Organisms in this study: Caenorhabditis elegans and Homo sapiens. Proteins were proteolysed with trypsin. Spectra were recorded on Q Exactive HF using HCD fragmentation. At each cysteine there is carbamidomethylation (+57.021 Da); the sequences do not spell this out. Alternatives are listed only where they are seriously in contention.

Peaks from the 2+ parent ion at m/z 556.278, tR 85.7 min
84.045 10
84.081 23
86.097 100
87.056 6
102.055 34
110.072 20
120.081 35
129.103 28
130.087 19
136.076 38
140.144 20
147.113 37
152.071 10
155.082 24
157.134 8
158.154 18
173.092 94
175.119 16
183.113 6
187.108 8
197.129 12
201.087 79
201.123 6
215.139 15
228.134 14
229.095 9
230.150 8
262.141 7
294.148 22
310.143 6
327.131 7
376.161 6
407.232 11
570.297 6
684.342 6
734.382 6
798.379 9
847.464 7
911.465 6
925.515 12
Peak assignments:
* 147.11 = y1
* 310.14 = y2
* 570.30 = y4
* 684.34 = y5
* 798.38 = y6
* 911.47 = y7
* 201.09 = b2
* 129.10 = y1-H2O
* 130.09 = y1-NH3
* 173.09 = a2
* 228.13 = int. LN
* 229.10 = int. NN
* 376.16 = int. NNF
* 84.05 = immonium E-H2O
* 84.08 = immonium K-NH3
* 86.10 = immonium L/I
* 87.06 = immonium N
* 102.06 = immonium E
* 120.08 = immonium F
Peptide matches:
1. AELNNFLM[Dioxidation]K (prob. 0.90)
Chemical formula: C48H78N12O16S | Calculated monoisotopic mass: 1110.5379 Da | Matched intensity: 65% | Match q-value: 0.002 | Species: Caenorhabditis elegans | Residues whose order the peaks leave open: A1-E2, F6-L7